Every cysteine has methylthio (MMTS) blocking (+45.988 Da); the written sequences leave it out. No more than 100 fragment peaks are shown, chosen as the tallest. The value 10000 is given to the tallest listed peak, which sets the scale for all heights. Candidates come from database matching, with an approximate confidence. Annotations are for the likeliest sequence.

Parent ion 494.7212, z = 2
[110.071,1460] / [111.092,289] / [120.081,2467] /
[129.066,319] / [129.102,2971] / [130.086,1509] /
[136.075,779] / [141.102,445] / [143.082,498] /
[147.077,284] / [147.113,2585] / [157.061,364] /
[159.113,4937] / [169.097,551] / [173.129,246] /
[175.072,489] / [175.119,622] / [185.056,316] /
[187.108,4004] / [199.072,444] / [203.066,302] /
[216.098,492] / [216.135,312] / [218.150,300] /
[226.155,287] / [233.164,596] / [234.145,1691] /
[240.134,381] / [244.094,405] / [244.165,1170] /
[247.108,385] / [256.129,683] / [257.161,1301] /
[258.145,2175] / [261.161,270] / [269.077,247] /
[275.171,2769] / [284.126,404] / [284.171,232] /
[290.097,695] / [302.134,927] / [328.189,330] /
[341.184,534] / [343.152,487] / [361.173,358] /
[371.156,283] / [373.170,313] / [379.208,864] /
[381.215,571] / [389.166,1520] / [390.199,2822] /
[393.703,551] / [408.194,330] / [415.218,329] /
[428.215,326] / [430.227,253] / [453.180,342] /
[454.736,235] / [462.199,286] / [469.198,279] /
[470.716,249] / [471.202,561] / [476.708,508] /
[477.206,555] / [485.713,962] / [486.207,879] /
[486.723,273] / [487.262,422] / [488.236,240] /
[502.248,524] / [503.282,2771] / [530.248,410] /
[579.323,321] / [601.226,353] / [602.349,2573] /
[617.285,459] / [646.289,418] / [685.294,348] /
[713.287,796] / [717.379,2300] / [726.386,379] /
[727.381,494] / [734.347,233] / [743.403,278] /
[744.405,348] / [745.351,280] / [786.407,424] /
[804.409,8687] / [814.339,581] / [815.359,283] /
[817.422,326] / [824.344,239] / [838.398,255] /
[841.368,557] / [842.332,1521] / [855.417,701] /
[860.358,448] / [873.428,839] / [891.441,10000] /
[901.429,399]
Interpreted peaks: immonium F = 120.081; y1-H2O = 129.102; y1-NH3 = 130.086; immonium Y = 136.075; y1 = 147.113; y2-H2O = 258.145; a2 = 269.077; parent-H2O^2 = 485.713; parent-NH3^2 = 486.207; a5 = 685.294; b5 = 713.287; a6 = 814.339; y6-NH3 = 824.344; y6 = 841.368; b6 = 842.332
Candidate peptides:
1. FCRPYEK, 98%
Mods: only the fixed ones
Elemental formula: C44H65N11O11S2
Intensity explained: 19%
Bond coverage: 3 of 6
Taxon: Rattus norvegicus

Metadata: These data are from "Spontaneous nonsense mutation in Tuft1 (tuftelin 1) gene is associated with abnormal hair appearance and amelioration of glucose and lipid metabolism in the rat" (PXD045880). Organism: Rattus norvegicus. Recorded for this sample: strain: BXH6 recombinant inbred; material: liver; genotype: wild type. The sample was digested using trypsin. Acquired on Orbitrap Exploris 480 with HCD.